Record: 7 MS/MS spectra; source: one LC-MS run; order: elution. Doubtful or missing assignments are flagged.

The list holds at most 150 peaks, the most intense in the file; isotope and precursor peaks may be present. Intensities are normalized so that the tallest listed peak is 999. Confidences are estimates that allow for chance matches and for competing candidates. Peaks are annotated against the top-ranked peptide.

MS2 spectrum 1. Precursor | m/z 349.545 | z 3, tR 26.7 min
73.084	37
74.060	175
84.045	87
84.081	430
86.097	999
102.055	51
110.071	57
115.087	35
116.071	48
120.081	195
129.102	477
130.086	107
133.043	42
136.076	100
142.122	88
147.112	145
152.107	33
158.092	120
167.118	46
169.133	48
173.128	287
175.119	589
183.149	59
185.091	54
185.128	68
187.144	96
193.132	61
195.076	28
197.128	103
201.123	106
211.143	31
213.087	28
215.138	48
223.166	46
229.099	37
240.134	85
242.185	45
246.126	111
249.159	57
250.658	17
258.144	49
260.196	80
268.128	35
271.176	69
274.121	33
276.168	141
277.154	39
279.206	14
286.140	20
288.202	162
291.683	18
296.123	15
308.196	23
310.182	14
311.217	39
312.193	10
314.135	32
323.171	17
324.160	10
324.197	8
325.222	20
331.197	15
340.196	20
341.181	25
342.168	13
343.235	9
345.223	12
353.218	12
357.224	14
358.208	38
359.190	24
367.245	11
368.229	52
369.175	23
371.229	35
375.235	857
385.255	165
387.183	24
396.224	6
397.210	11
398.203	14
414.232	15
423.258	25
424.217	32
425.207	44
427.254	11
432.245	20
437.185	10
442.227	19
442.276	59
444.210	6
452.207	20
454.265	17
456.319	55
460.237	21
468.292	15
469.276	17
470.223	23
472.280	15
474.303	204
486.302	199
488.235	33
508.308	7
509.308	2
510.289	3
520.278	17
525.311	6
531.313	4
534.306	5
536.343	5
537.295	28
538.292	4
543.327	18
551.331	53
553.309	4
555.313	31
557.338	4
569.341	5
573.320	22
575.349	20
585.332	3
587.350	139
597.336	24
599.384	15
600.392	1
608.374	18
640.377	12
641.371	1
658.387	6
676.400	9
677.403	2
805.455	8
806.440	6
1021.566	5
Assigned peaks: y1 at 175.12; y2 at 288.20; y3 at 375.24; y4 at 474.30; y5 at 575.35; y6 at 676.40; b2 at 242.19; b3 at 371.23; b4 at 472.28; b5 at 573.32; y1-NH3 at 158.09; y2-NH3 at 271.18; y3-H2O at 357.22; y3-NH3 at 358.21; y5-H2O at 557.34; y6-H2O at 658.39; b3-H2O at 353.22; b4-H2O at 454.27; b5-H2O at 555.31; a3 at 343.24; internal KET-H2O at 341.18; internal KET at 359.19; internal KETT at 460.24; imm T at 74.06; imm E-H2O at 84.05; imm K-NH3 at 84.08; imm L/I at 86.10; imm E at 102.06; y6 iso1 at 677.40
Putative peptide: LKETTVSLR
Probability: 98%

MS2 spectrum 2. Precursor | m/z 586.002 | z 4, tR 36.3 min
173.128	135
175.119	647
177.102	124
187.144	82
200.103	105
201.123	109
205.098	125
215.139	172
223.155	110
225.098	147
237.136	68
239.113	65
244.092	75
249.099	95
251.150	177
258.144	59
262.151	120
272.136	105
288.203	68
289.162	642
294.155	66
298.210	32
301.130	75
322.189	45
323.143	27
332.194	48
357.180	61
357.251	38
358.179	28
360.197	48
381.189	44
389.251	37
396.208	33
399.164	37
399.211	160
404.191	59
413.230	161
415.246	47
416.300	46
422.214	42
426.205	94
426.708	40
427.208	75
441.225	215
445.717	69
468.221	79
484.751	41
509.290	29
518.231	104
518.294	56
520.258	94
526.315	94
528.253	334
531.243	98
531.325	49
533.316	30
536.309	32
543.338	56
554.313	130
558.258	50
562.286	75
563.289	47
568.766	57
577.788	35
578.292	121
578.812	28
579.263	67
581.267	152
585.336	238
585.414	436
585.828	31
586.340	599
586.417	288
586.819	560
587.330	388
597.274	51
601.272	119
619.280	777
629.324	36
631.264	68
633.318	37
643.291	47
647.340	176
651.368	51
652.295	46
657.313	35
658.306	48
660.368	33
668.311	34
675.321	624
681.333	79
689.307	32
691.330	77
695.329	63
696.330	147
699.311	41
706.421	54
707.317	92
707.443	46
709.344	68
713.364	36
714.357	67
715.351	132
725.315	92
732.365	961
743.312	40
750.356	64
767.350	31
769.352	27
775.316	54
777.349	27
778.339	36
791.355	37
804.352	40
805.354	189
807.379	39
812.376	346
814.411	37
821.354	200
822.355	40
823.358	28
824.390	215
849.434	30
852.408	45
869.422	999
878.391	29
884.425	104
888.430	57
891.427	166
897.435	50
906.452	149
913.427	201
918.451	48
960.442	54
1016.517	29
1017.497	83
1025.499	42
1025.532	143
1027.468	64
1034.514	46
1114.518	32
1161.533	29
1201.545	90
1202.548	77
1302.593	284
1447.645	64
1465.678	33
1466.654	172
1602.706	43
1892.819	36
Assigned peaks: y1 at 175.12; y4 at 528.25; y5 at 675.32; y6 at 812.38; y7 at 913.43; y8 at 1027.47; y10 at 1201.55; y10²⁺ at 601.27; y11 at 1302.59; y13 at 1602.71; y2-H2O at 272.14; y5-H2O at 657.31; y12-H2O at 1447.65; y10 iso1 at 1202.55
Putative peptide: SGTGFSDSHYTSSNTHFTHDR
Probability: 99%

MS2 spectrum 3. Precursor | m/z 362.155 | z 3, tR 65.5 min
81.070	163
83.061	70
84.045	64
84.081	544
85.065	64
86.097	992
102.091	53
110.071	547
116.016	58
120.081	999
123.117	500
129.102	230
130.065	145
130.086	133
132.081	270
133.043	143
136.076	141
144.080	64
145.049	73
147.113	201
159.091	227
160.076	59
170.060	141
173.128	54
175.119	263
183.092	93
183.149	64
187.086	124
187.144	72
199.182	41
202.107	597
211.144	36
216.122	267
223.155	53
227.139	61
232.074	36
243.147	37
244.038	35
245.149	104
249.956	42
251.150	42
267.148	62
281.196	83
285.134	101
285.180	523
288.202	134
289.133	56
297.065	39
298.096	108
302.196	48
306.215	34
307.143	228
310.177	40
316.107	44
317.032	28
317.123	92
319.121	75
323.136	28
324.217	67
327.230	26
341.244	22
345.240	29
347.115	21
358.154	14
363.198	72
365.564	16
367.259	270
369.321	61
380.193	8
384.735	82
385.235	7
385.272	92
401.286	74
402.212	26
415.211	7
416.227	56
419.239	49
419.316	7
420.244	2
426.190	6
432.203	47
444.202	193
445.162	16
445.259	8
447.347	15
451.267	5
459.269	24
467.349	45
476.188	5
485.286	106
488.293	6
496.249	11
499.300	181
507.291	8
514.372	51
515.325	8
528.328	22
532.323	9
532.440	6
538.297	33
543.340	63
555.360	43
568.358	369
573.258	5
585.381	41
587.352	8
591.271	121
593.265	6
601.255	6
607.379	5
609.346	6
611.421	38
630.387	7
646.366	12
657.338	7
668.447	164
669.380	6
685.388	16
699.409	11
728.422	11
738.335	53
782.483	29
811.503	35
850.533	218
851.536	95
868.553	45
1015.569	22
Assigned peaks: y1 at 147.11; y2 at 307.14; y3 at 444.20; y4 at 591.27; y5 at 738.34; b2 at 347.12; y1-H2O at 129.10; y1-NH3 at 130.09; y2-H2O at 289.13; y3-H2O at 426.19; y4-H2O at 573.26; a1 at 133.04; a2 at 319.12; internal FFH at 432.20; internal FHC(cam) at 445.16; imm K-NH3 at 84.08; imm H at 110.07; imm F at 120.08; imm W at 159.09
Putative peptide: C(cam)WFFHC(cam)K
Probability: 95%

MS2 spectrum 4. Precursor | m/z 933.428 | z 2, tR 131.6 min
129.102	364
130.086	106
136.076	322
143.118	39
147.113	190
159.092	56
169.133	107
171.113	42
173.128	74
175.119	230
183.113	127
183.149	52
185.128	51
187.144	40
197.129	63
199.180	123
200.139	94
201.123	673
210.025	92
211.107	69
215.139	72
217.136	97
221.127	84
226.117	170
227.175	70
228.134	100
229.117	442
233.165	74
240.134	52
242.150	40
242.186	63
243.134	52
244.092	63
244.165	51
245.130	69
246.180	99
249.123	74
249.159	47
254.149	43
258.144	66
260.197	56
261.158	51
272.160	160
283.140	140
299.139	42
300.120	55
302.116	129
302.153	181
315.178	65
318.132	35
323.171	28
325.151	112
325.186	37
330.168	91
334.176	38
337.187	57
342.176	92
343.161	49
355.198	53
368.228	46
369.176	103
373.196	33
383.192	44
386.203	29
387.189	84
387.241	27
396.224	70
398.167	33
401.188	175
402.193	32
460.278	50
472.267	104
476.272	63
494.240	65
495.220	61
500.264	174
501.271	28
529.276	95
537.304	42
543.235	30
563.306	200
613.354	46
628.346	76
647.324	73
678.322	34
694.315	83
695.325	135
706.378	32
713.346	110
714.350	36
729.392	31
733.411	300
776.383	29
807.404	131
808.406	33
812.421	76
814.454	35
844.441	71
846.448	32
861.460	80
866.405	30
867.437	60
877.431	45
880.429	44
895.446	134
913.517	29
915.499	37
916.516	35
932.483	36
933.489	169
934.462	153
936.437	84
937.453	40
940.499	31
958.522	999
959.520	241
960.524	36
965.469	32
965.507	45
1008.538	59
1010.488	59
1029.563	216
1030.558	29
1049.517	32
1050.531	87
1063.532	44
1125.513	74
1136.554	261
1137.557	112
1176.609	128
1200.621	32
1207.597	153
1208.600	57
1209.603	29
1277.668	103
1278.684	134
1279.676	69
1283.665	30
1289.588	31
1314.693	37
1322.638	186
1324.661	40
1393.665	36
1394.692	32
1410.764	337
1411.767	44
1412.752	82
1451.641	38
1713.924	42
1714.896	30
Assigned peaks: y1 at 147.11; y2 at 260.20; y4 at 460.28; y9 at 1010.49; y10 at 1125.51; y12 at 1451.64; b2 at 245.13; b3 at 302.15; y1-H2O at 129.10; y1-NH3 at 130.09; y2-H2O at 242.19; a2 at 217.14; imm Y at 136.08
Putative peptide: LMGLYYDNGSYEEALK
Probability: 90%
Apparently also in the isolation window: DLENANASLELAETSMR (2+), giving y1 at 175.12; b2 at 229.12; y4 at 494.24; y6 at 694.32; y7 at 807.40; y10 at 1136.55; y11 at 1207.60

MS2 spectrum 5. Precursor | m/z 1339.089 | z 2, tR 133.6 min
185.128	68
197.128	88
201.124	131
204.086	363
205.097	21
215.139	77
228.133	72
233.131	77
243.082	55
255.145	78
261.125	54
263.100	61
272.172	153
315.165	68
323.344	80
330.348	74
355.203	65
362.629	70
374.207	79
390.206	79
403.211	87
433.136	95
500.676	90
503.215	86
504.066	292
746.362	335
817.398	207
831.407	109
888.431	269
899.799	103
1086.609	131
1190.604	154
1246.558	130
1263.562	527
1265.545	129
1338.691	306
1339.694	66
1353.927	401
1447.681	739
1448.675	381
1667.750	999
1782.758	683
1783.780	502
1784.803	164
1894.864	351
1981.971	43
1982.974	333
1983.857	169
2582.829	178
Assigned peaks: y2 at 272.17; y3 at 403.21; y6 at 746.36; y7 at 817.40; y8 at 888.43; y11 at 1263.56; y13 at 1447.68; y15 at 1667.75; y16 at 1782.76; y2-NH3 at 255.15; b4-H2O at 433.14; internal AL at 185.13; internal LN at 228.13; y13 iso1 at 1448.68
Putative peptide: SM(ox)SESMLIDGYALNC(cam)TAASQQMPR
Probability: 55%
Not ruled out: SMSESM(ox)LIDGYALNC(cam)TAASQQMPR (prob. 30%)

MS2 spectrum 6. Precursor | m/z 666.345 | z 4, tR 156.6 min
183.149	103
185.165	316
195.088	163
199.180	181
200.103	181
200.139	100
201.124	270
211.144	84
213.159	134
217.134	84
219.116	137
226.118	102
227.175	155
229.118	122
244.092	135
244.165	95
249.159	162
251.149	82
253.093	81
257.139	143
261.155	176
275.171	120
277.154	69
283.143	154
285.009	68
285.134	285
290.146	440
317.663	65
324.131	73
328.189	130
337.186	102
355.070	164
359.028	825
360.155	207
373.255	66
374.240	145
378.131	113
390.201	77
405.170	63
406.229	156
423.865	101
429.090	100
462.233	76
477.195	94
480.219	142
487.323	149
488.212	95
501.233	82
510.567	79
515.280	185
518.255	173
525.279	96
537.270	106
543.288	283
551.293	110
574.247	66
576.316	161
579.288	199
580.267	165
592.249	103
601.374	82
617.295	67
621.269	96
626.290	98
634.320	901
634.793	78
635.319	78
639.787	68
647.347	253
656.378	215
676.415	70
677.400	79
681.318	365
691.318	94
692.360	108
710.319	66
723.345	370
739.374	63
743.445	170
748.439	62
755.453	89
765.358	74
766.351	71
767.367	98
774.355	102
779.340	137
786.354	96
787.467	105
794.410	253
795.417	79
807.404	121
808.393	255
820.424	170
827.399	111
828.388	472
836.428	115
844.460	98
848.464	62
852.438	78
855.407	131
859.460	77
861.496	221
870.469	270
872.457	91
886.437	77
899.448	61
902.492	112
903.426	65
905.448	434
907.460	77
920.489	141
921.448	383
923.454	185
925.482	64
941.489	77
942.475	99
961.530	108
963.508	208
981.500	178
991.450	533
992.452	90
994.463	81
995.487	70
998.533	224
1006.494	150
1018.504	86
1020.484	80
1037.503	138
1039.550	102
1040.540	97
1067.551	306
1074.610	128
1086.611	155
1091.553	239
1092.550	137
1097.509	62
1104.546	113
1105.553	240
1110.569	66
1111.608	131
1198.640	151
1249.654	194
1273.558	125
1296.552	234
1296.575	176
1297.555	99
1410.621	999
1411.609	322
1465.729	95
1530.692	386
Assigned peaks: y4 at 406.23; y5 at 543.29; y6 at 656.38; y8 at 870.47; y9 at 998.53; y10 at 1111.61; y11 at 1198.64; b2 at 200.10; y5-H2O at 525.28; y9-NH3 at 981.50; b14-H2O²⁺ at 767.37; b18-NH3²⁺ at 995.49
Putative peptide: AQQDPPIYHDLSVSLQDVLHGTTK
Probability: 90%
Apparently also in the isolation window: HFGSYVTHETHNFIYFYLDDR (4+), giving b2 at 285.13; y2 at 290.15; y3 at 405.17; y4 at 518.26; b5 at 592.25; y5 at 681.32; b6 at 691.32; y6 at 828.39; y7 at 991.45; b11 at 1296.58; b12 at 1410.62

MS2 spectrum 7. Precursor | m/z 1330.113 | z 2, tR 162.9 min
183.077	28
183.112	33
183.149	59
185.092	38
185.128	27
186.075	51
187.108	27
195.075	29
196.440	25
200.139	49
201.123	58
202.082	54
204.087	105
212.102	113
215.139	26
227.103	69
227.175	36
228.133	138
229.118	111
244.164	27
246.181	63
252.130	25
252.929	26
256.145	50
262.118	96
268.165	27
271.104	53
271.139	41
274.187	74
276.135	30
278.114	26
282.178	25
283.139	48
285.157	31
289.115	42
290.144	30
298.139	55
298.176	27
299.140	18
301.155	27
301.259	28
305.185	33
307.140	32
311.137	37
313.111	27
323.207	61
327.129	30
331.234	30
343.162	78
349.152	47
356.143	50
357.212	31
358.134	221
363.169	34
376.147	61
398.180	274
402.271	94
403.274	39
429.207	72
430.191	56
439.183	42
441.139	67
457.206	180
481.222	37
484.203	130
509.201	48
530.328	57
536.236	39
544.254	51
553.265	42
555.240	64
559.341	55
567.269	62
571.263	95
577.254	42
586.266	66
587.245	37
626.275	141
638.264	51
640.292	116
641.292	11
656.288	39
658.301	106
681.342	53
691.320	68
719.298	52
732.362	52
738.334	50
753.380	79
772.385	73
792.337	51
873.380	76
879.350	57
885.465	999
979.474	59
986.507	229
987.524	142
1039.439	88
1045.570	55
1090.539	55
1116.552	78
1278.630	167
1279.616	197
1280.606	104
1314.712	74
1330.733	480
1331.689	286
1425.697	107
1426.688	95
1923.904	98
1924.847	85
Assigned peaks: y3 at 331.23; y4 at 402.27; y5 at 530.33; y8 at 885.47; y9 at 986.51; y11 at 1278.63; y12 at 1425.70; y16 at 1923.90; b3 at 289.12; b4 at 376.15; b3-H2O at 271.10; b4-H2O at 358.13; b5-H2O at 457.21; b7-NH3 at 719.30; internal QAA at 271.14; internal PEE at 356.14; internal NTF at 363.17; internal NPW at 398.18; internal PEEQ at 484.20; internal PEEQA at 555.24; internal PEEQAA at 626.28; y4 iso1 at 403.27
Putative peptide: SSNSVFNPWNTFYETPEEQAAIK
Probability: 90%

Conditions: The analysed material came from Schistosoma mansoni. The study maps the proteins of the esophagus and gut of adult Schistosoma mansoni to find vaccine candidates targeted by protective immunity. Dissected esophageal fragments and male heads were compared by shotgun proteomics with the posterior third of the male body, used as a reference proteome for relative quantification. The sample: material: male head; time: adult, 45 days after mouse infection; sex: male. Digested with trypsin.